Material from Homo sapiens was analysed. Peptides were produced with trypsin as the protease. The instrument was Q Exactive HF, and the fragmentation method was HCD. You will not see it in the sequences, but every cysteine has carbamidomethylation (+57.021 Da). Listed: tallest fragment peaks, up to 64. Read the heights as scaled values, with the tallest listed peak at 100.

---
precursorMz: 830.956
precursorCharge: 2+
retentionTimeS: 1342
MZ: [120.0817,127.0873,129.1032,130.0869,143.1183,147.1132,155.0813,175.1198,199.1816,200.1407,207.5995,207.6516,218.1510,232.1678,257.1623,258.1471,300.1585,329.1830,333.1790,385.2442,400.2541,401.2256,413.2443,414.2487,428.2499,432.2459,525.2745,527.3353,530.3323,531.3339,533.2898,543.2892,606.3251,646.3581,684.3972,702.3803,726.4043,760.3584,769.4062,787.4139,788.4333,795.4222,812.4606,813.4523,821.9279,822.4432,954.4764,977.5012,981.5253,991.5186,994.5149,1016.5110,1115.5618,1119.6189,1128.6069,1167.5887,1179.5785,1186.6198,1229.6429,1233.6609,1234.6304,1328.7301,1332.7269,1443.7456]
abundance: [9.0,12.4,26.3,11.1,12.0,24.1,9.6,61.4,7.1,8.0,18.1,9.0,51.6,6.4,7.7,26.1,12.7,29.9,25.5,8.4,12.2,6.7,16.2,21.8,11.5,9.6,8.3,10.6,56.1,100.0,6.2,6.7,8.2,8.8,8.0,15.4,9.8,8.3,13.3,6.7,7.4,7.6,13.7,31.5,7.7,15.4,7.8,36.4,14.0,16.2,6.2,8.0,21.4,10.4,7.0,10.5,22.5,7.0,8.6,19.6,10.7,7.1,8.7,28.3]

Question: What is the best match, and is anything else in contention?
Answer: {"TGVAVNK[Methyl]PAEFTVDAK": "highly likely"}

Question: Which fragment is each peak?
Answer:
218.1510 → y2+
977.5012 → y9+
329.1830 → b4+
1443.7456 → b14+
129.1032 → y1-H2O+
258.1471 → b3+
333.1790 → y3+
147.1132 → y1+
1233.6609 → y11+
702.3803 → y13++
822.4432 → parent-NH3++
981.5253 → b10+
400.2541 → a5+
428.2499 → b5+
130.0869 → y1-NH3+
1119.6189 → y10+
432.2459 → y4+
120.0817 → F immonium
1332.7269 → y12+
1229.6429 → b12+
525.2745 → b6-NH3+
606.3251 → b12-H2O++
200.1407 → y2-H2O+
684.3972 → b7+
821.9279 → parent-H2O++
1328.7301 → b13+
1128.6069 → b11+
533.2898 → y5+

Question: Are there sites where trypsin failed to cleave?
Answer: None.

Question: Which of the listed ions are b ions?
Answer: b3, b4, b5, b7, b10, b11, b12, b13 and b14.